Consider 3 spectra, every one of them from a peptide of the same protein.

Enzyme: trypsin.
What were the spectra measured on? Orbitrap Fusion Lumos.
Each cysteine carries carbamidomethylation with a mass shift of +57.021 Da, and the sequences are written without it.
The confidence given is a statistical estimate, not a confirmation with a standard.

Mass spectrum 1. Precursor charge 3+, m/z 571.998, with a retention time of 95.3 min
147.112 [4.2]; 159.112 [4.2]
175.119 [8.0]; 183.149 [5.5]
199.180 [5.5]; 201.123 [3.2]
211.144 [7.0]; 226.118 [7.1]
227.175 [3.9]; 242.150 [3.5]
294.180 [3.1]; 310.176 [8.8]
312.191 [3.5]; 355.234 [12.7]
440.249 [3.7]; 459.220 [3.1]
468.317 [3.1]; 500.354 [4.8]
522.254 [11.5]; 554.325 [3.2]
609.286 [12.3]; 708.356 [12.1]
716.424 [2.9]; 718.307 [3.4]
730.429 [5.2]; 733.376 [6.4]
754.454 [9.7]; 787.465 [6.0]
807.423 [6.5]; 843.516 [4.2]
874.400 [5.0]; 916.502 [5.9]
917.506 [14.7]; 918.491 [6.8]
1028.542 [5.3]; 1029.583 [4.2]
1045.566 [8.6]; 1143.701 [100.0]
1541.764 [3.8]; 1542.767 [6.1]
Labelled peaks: y_1 (147.112), y_2 (310.176), y_4 (522.254), y_5 (609.286), y_6 (708.356), y_7 (807.423), b_2 (227.175), b_3 (355.234), b_4 (468.317), a_2 (199.180), PIT-H2O internal (294.180), PIT internal (312.191), PITQ internal (440.249)
Plausible peptides:
  LLQIPITQVVSPDYK: almost certain

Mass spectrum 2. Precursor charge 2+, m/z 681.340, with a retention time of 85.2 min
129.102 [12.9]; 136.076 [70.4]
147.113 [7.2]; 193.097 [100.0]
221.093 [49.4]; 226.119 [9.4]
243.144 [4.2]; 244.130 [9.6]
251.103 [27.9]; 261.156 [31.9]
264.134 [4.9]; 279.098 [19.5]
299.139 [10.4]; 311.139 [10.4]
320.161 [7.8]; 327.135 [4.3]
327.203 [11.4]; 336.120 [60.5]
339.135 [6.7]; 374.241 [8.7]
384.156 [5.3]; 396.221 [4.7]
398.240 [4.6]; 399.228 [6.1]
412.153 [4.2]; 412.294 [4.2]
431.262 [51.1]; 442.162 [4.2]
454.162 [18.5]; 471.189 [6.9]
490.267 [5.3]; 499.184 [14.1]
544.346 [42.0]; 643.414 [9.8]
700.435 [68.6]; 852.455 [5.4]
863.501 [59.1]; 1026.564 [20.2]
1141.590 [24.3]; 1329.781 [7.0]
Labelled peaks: y_1 (147.113), y_2 (261.156), y_3 (374.241), y_4 (431.262), y_5 (544.346), y_6 (643.414), y_7 (700.435), y_8 (863.501), y_9 (1026.564), y_10 (1141.590), b_2 (221.093), b_3 (336.120), b_4 (499.184), y_1-H2O (129.102), y_2-H2O (243.144), y_2-NH3 (244.130), a_2 (193.097), a_4 (471.189), YD-CO internal (251.103), YD internal (279.098), YY-CO internal (299.139), YGV internal (320.161), YY internal (327.135), GVLG internal (327.203), YYG internal (384.156), LGLN internal (398.240), YDY internal (442.162), Imm-Y (136.076)
Plausible peptides:
  GYDYYGVLGLNK: almost certain

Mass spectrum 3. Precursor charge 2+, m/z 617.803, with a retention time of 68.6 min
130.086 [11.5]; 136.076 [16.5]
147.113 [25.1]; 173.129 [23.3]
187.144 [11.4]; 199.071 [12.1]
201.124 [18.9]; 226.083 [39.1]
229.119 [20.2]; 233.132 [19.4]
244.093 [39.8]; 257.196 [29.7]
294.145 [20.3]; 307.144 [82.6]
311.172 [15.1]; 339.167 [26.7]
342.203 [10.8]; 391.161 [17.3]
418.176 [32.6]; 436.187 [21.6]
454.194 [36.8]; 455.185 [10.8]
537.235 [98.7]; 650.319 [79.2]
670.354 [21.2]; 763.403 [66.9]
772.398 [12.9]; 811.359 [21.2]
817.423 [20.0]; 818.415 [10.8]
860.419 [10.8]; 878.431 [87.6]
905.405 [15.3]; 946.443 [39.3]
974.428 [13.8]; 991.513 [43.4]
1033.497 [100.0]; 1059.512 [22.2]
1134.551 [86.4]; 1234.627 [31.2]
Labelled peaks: y_1 (147.113), y_2 (307.144), y_3 (436.187), y_4 (537.235), y_5 (650.319), y_6 (763.403), y_7 (878.431), y_8 (991.513), b_2 (244.093), y_1-NH3 (130.086), y_3-H2O (418.176), y_7-H2O (860.419), b_2-H2O (226.083), b_3-H2O (339.167), b_4-H2O (454.194), LD-CO internal (201.124), LD internal (229.119), LDL internal (342.203)
Plausible peptides:
  ENLDLLTECK: almost certain

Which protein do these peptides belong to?
J domain-containing protein (g.23900, A0A1B6F5N3, Cuerna arida).

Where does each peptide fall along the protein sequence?
GYDYYGVLGLNK (2-13), ENLDLLTECK (217-226), LLQIPITQVVSPDYK (247-261).

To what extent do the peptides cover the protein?
11%, that is 37 of 331 residues.